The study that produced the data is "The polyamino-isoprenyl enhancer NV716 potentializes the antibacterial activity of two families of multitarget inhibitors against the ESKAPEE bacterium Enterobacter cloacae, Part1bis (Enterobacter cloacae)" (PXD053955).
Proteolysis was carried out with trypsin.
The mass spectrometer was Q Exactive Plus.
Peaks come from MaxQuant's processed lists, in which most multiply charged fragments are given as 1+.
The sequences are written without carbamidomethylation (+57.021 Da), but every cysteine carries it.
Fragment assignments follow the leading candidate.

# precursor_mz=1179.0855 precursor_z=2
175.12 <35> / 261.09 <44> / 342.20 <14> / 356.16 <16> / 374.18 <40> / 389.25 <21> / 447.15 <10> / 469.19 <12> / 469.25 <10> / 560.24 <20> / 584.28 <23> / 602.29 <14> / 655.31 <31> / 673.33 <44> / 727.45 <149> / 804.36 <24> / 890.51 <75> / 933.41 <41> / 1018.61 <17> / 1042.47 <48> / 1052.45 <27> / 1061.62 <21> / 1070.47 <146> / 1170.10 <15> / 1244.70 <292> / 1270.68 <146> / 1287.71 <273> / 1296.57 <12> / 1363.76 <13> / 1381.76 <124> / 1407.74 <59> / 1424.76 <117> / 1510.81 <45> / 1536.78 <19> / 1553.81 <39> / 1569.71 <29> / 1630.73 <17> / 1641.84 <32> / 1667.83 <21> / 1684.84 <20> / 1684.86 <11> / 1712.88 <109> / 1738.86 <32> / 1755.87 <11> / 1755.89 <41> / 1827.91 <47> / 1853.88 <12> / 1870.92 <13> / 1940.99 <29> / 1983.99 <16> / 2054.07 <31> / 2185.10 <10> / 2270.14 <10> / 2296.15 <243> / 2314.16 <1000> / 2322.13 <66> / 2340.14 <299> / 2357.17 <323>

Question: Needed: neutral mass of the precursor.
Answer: Applying (m/z − 1.00728) × 2 yields 2356.156 Da.

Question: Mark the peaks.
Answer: y1 175.12; b2 261.09; internal LLD 342.20; b3-18 356.16; b3 374.18; y3 389.25; internal DAME 447.15; internal AMEH 469.19; b4-18 469.25; b5 602.29; b6-18 655.31; b6 673.33; y6 727.45; b7 804.36; y7 890.51; b8 933.41; a9 1042.47; b9-18 1052.45; y8 1061.62; b9 1070.47; y10-17 1270.68; y10 1287.71; b11 1296.57; y11-17 1407.74; y11 1424.76; y12-17 1536.78; y12 1553.81; b13 1630.73; y13-17 1667.83; y13 1684.84; y14-17 1738.86; y14 1755.89; y15-17 1853.88; y15 1870.92; y16 1983.99; precursor 2357.17

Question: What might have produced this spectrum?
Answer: EMLLDAMEHPEK[Carbamyl]YPQLTIR
Probability: 90%

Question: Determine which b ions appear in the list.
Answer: b2, b3, b5, b6, b7, b8, b9, b11 and b13.

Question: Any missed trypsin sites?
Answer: Zero missed sites.